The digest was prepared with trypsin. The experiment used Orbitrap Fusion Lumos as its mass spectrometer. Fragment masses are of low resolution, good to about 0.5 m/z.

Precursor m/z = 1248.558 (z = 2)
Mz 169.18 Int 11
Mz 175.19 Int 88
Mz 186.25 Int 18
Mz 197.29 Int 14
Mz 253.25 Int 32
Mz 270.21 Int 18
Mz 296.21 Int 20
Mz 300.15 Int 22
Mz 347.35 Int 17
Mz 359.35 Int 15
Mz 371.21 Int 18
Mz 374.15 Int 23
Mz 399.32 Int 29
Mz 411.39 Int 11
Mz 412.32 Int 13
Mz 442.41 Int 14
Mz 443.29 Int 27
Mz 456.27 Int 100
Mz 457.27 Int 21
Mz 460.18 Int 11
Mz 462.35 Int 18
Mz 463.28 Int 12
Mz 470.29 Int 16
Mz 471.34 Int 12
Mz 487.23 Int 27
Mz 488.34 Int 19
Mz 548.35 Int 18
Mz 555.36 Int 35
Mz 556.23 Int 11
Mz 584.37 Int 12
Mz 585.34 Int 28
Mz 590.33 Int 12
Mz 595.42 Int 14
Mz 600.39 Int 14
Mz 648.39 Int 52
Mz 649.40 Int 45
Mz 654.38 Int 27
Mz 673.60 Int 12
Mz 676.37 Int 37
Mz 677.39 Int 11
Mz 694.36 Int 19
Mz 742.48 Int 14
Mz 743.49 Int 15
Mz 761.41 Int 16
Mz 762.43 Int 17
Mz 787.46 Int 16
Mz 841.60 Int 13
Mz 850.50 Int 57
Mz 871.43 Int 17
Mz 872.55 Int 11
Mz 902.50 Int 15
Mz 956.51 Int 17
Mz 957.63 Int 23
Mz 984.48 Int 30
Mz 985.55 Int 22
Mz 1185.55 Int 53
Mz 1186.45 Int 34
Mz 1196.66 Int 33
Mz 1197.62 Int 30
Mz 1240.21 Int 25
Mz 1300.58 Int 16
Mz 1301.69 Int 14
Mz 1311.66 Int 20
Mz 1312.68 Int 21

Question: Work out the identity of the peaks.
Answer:
- y1, 175.19
- y5, 676.37
- y9, 1185.55
- y10, 1300.58
- b2, 270.21
- b4, 456.27
- b5, 585.34
- b7, 743.49
- b8, 871.43
- b9, 984.48
- b11, 1196.66
- b12, 1311.66
- y6-H2O, 787.46
- b2-NH3, 253.25
- a9 or y16²⁺, 956.51
- b4 iso1, 457.27
- y5 iso1, 677.39
- b8 iso1, 872.55
- b9 iso1, 985.55
- y9 iso1, 1186.45
- b11 iso1, 1197.62
- y10 iso1, 1301.69

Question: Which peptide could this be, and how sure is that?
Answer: {"LRADETGQLPDDC[+57.0215]YGEC[+57.0215]IVER": "99%"}

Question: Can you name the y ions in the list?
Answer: y1, y5, y9 and y10.

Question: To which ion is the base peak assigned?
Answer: Assignment for m/z 456.27: b4, i.e. the first 4 residues (LRAD), charge 1+.

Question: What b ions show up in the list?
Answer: b2, b4, b5, b7, b8, b9, b11 and b12.

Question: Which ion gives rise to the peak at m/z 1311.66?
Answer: At m/z 1311.66 the ion is b12, which denotes the first 12 residues (LRADETGQLPDD), charge 1+.